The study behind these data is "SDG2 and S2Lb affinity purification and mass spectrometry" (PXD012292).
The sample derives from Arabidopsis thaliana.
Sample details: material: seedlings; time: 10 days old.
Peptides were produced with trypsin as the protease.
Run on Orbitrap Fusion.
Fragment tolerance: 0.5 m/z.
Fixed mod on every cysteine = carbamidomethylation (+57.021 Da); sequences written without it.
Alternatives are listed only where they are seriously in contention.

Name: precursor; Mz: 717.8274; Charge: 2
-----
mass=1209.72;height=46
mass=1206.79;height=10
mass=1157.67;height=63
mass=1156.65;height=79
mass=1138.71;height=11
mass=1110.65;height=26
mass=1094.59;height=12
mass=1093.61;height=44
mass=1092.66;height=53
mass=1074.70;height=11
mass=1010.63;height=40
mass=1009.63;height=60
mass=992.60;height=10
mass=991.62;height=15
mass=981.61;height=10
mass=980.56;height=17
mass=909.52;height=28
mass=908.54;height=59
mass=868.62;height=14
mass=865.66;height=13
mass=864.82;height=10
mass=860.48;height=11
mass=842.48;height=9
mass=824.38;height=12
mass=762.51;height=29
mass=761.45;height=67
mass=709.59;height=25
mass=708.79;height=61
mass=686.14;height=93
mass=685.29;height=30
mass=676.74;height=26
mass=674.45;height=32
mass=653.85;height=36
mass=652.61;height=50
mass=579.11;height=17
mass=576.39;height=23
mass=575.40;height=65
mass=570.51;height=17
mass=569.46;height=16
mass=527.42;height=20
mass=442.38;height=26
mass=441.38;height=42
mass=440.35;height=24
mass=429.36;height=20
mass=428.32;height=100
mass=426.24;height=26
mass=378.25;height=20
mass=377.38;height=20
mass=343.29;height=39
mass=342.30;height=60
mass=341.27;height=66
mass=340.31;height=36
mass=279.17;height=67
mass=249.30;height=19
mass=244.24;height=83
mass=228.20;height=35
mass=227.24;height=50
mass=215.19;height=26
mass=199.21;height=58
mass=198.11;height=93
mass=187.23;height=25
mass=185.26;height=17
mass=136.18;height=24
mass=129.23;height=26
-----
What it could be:
* MM[Oxidation]M[Oxidation]TFSVFPSPK (leaning)
* M[Oxidation]MM[Oxidation]TFSVFPSPK (doubtful)
Measured neutral mass: 1433.640 Da
What each peak is for the leading candidate:
244.24 → y2
428.32 → y4
575.40 → y5
674.45 → y6
761.45 → y7
908.54 → y8
1009.63 → y9
1156.65 → y10
579.11 → y10^2
652.61 → y11^2
279.17 → b2
426.24 → b3
860.48 → b7
129.23 → y1-H2O
991.62 → y9-H2O
1138.71 → y10-H2O
842.48 → b7-H2O
708.79 → parent-H2O^2
429.36 → y4 13C
576.39 → y5 13C
762.51 → y7 13C
909.52 → y8 13C
1010.63 → y9 13C
1157.67 → y10 13C